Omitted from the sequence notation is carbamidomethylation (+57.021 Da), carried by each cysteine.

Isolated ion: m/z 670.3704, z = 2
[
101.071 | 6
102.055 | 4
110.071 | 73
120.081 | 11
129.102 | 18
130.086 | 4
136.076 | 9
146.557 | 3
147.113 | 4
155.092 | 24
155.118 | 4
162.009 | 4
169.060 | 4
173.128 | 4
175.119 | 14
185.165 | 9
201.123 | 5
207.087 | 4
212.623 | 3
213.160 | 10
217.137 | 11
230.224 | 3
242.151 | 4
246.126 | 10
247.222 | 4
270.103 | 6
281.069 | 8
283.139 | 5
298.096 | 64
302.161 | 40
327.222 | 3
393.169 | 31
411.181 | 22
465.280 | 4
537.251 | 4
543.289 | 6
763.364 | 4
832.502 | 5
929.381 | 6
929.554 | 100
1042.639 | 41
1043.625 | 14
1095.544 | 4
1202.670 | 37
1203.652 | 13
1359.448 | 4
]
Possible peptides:
- HCLPGQFLIVR | 99%
PTMs: only the fixed ones
Monoisotopic mass: 1338.7231 Da
Precursor error: +2.4 ppm
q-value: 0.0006
From protein: Ferredoxin--NADP+ reductase, subunit alpha (HMP0721_2092, E6MJA7)
Location: 27-37
Order taken from the database: G5-V10
Peaks accounted for: y8 (929.554) | H immonium (110.071) | b2 (298.096) | y9 (1042.639) | y10 (1202.670) | b3-H2O (393.169) | b3 (411.181) | y1 (175.119) | F immonium (120.081) | int. IV (213.160) | int. IV-CO (185.165) | a2 (270.103) | int. PGQFL (543.289) | Q immonium (101.071) | int. PGQ (283.139) | y7 (832.502) | y8++ (465.280)

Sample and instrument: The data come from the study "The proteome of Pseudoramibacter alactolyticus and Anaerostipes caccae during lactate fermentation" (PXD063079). The study's record names Anaerostipes caccae and Pseudoramibacter alactolyticus. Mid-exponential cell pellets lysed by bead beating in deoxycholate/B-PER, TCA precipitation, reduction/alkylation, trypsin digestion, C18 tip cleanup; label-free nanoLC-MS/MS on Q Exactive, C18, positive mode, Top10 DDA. The peptides come from proteins digested with trypsin. Fragmentation was carried out by HCD, with Q Exactive as the instrument.